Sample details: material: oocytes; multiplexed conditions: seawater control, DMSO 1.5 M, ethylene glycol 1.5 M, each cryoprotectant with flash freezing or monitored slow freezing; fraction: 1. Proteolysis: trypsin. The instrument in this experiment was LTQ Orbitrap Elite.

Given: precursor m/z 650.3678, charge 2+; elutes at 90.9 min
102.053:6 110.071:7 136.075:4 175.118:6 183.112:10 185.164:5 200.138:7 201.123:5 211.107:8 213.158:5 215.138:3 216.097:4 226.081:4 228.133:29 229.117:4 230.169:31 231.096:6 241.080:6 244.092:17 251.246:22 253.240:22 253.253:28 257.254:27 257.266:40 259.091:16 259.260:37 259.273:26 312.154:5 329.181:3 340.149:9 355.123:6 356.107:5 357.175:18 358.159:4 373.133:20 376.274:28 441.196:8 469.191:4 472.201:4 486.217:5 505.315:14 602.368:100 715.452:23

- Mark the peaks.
  102.053: immonium E
200.138: a2
211.107: b2-NH3
228.133: b2
230.169: intact tag
329.181: a3
340.149: b3-NH3
355.123: internal-NEE-H2O
357.175: b3
358.159: internal-EEV
373.133: internal-NEE
376.274: y1
469.191: b4-NH3
472.201: internal-NEEV
486.217: b4
505.315: y2
602.368: y3
715.452: y4

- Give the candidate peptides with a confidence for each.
  LNEEVLPEK(tmt), 99%

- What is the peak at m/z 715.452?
  The signal at m/z 715.452 corresponds to y4, namely the last 4 residues (LPEK), charge 1+.

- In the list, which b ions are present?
  b2, b3 and b4.